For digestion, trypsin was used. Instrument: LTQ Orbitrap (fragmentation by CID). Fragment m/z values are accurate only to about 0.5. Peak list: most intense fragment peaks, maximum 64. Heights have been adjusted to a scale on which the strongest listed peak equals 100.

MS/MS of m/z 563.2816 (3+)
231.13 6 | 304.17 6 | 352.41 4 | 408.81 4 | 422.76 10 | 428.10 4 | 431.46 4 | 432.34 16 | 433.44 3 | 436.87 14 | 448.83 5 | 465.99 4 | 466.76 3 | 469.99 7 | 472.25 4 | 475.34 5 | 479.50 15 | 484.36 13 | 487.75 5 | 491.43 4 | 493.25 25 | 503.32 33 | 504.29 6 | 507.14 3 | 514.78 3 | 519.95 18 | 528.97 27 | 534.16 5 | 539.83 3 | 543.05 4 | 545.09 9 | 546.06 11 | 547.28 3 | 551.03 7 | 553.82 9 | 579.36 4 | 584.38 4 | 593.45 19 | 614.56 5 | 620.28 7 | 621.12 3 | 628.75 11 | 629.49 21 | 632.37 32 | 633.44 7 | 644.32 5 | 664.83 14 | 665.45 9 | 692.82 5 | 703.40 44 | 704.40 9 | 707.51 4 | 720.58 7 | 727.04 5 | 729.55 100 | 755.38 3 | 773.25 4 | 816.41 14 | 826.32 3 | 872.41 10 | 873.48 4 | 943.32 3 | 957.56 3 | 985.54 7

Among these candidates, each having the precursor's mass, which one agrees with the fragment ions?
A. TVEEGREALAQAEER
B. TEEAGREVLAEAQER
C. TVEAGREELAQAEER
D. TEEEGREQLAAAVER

Option B: TEEAGREVLAEAQER. Ion types: b and y; matched: 15 for A, 24 for B, 17 for C and 7 for D.

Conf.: firm, 99%
Ions assigned: [(231.13, "b2"), (304.17, "y2"), (408.81, "y7^2"), (432.34, "y3"), (433.44, "y3 isotope"), (436.87, "b8^2"), (484.36, "b9-H2O^2"), (493.25, "b9^2"), (503.32, "y4"), (504.29, "y4 isotope"), (519.95, "b10-H2O^2"), (528.97, "b10^2"), (593.45, "b11^2"), (628.75, "b12^2"), (629.49, "y11^2"), (632.37, "y5"), (633.44, "y5 isotope"), (644.32, "b6"), (664.83, "y12^2"), (703.40, "y6"), (704.40, "y6 isotope"), (729.55, "y13^2"), (755.38, "b7-H2O"), (816.41, "y7"), (872.41, "b8"), (873.48, "b8 isotope"), (985.54, "b9")]